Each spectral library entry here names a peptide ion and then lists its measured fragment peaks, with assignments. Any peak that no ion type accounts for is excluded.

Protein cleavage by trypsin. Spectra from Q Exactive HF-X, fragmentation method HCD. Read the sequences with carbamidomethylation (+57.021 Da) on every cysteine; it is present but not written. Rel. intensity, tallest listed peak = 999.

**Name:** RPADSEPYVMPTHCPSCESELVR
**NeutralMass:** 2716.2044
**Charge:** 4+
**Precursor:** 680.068
102.057 → 95 "imm. E"
104.055 → 203 "imm. M"
110.073 → 139 "imm. H"
136.078 → 164 "imm. Y"
175.122 → 136 "y1"
233.132 → 213 "int PY-CO"
261.127 → 170 "int PY"
298.101 → 78 "int HC"
318.161 → 45 "int PTH-H2O"
319.653 → 38 "b6-H2O++"
328.658 → 47 "b6++"
336.171 → 63 "int PTH"
360.196 → 105 "int PYV"
368.180 → 62 "b7-H2O++"
377.185 → 312 "b7++"
387.275 → 73 "y3"
440.232 → 132 "b4"
458.719 → 79 "b8++"
496.204 → 139 "int PTHC"
508.253 → 109 "b9++"
516.322 → 45 "y4"
524.578 → 52 "y13+++"
527.264 → 121 "b5"
538.761 → 42 "y9++"
603.354 → 155 "y5"
638.294 → 39 "b6-H2O"
656.309 → 999 "b6"
687.309 → 202 "y11++"
732.398 → 79 "y6"
737.834 → 75 "y12++"
753.363 → 83 "b7"
777.355 → 50 "y13-H2O++"
786.362 → 828 "y13++"
851.883 → 431 "y14++"
888.439 → 112 "a8"
892.426 → 57 "y7"
898.418 → 39 "b8-H2O"
901.418 → 220 "y15++"
916.428 → 539 "b8"
982.950 → 77 "y16++"
987.504 → 89 "a9"
1015.498 → 271 "b9"
1031.470 → 57 "y17++"
1076.519 → 454 "y9"
1236.552 → 182 "y10"
Posterior probability: 99%